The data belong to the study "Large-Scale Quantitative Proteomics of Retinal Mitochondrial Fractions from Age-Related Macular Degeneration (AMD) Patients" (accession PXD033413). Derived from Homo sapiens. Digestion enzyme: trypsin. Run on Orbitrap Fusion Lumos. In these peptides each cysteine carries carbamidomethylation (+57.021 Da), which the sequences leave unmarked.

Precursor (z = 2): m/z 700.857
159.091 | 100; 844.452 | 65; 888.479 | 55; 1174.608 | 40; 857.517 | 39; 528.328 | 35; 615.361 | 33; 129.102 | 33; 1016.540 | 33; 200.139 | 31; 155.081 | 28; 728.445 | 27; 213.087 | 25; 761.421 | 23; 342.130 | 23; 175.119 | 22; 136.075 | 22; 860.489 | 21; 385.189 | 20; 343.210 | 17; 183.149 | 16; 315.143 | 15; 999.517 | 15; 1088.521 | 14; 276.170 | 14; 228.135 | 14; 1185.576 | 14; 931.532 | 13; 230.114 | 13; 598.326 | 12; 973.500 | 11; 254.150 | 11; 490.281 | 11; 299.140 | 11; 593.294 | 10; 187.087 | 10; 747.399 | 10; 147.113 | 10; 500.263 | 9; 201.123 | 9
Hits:
  (+27.99)-GIWQCLSPQKR [85%]
Modified residues: formylation on the N-terminus | Intensity explained: 39% | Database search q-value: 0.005 | From protein: RPE-retinal G protein-coupled receptor (RGR, P47804) | Residues the ladder does not order: G1-W3, P8-K10
Peak labels: 175.119 = y1; 528.328 = y4; 615.361 = y5; 728.445 = y6; 888.479 = y7; 1016.540 = y8; 385.189 = b3; 999.517 = y8-17; 500.263 = y8-17^2+; 593.294 = y9-17^2+; 201.123 = internal-LS; 159.091 = immonium W